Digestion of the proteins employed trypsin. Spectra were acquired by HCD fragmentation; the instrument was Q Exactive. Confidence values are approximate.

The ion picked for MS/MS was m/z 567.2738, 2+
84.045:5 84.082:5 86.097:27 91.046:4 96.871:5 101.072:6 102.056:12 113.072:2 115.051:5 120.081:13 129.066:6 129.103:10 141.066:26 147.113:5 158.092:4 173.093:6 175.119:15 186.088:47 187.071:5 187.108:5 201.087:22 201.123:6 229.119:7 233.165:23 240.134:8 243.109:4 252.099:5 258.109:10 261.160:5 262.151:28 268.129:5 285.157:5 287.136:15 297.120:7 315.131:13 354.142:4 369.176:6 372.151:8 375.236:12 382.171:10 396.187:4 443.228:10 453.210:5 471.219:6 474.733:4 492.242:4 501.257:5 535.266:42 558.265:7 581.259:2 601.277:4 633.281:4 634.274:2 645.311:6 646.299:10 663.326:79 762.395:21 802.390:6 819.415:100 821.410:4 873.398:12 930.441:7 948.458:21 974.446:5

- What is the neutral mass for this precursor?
  Neutral mass = 2 × (m/z − 1.00728) = 1132.533 Da.

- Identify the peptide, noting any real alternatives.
  GGAEGVQC(cam)LSR [confident]

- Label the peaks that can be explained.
  84.05 is E-18 immonium | 86.10 is L/I immonium | 101.07 is Q immonium | 102.06 is E immonium | 115.05 is b2 | 129.07 is internal-GA | 158.09 is a3 | 173.09 is internal-AE-28 | 175.12 is y1 | 186.09 is b3 | 187.07 is internal-EG | 201.09 is internal-AE | 201.12 is internal-LS | 258.11 is internal-GAE | 262.15 is y2 | 285.16 is internal-GVQ | 287.14 is a4 | 297.12 is b4-18 | 315.13 is b4 | 354.14 is b5-18 | 372.15 is b5 | 375.24 is y3 | 443.23 is a6 | 453.21 is b6-18 | 471.22 is b6 | 474.73 is y8^2+ | 535.27 is y4 | 558.27 is parent-18^2+ | 645.31 is y5-18 | 646.30 is y5-17 | 663.33 is y5 | 762.40 is y6 | 802.39 is y7-17 | 819.42 is y7 | 930.44 is y8-18 | 948.46 is y8

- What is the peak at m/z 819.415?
  It is y7 at m/z 819.415: the last 7 residues (GVQCLSR), charge 1+.

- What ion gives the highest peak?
  That peak, m/z 819.415, is y7: the last 7 residues (GVQCLSR), charge 1+.

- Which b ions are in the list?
  b2, b3, b4, b5 and b6.

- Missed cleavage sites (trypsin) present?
  None were missed.